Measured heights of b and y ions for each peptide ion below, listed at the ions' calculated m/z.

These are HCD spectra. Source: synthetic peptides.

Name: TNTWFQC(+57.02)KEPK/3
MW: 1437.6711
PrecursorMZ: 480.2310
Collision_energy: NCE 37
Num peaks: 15
147.113 240 y1+
216.098 350 b2+
244.166 999 y2+
317.146 50 b3+
331.171 20 y5++
373.208 50 y3+
395.200 20 y6++
468.734 150 y7++
501.303 90 y4+
561.774 50 y8++
612.298 30 y9++
661.334 260 y5+
789.392 260 y6+
936.461 260 y7+
1122.540 20 y8+

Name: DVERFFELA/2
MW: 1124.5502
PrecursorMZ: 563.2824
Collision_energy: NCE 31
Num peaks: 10
203.139 230 y2+
215.103 80 b2+
462.217 40 b7++
500.246 40 b4+
647.315 70 b5+
782.420 20 y6+
794.383 170 b6+
911.462 100 y7+
923.426 999 b7+
1036.510 80 b8+

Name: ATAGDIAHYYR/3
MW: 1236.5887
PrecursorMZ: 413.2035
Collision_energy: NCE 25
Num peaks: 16
173.092 180 b2+
175.119 30 y1+
319.656 80 y4++
338.182 40 y2+
355.174 70 y5++
411.716 130 y6++
469.230 70 y7++
497.741 490 y8++
501.246 120 y3+
533.259 999 y9++
583.783 180 y10++
638.305 200 y4+
709.342 230 y5+
822.426 30 y6+
937.453 20 y7+
994.474 40 y8+

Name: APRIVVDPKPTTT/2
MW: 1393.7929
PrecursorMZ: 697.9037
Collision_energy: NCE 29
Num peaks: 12
221.113 40 y2+
322.161 10 y3+
325.198 10 b3+
419.214 400 y4+
537.327 40 b10++
547.309 10 y5+
587.851 20 b11++
636.419 40 b6+
638.375 30 b12++
644.361 470 y6+
751.446 999 b7+
976.594 170 b9+

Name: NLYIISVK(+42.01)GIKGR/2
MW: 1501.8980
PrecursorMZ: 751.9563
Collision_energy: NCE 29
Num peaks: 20
175.119 30 y1+
228.134 370 b2+
232.140 120 y2+
360.235 90 y3+
391.198 909 b3+
443.777 30 y8++
473.319 30 y4+
500.319 140 y9++
504.282 350 b4+
530.341 170 y5+
556.861 180 y10++
617.366 80 b5+
638.393 559 y11++
694.935 80 y12++
700.446 250 y6+
799.515 140 y7+
886.547 899 y8+
999.631 999 y9+
1112.715 629 y10+
1275.778 420 y11+

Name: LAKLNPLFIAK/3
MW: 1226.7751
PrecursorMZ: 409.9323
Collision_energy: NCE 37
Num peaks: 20
147.113 470 y1+
185.128 120 b2+
218.150 999 y2+
239.655 20 y4++
270.679 10 b5++
296.197 30 y5++
313.223 130 b3+
319.205 40 b6++
331.234 250 y3+
344.723 40 y6++
426.307 160 b4+
478.302 420 y4+
522.334 30 y9++
540.350 440 b5+
591.386 70 y5+
637.403 50 b6+
688.439 130 y6+
750.487 10 b7+
802.482 30 y7+
915.566 30 y8+

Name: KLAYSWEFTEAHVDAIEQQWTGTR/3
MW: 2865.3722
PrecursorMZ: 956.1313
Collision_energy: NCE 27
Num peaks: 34
175.119 83 y1+
242.186 166 b2+
313.223 166 b3+
333.188 166 y3+
434.236 166 y4+
476.287 166 b4+
620.315 250 y5+
732.351 749 b12++
748.374 166 y6+
770.879 250 y13++
781.886 416 b13++
806.397 166 y14++
839.399 333 b14++
874.918 416 b15++
876.432 333 y7+
878.441 83 b7+
931.460 250 b16++
994.977 166 y17++
995.981 250 b17++
1005.475 583 y8+
1059.498 166 y18++
1060.010 250 b18++
1118.559 250 y9+
1152.538 250 y19++
1189.596 500 y10+
1196.054 416 y20++
1255.599 166 b10+
1277.585 416 y21++
1304.623 999 y11+
1313.104 666 y22++
1326.636 333 b11+
1369.646 250 y23++
1403.691 416 y12+
1611.787 83 y14+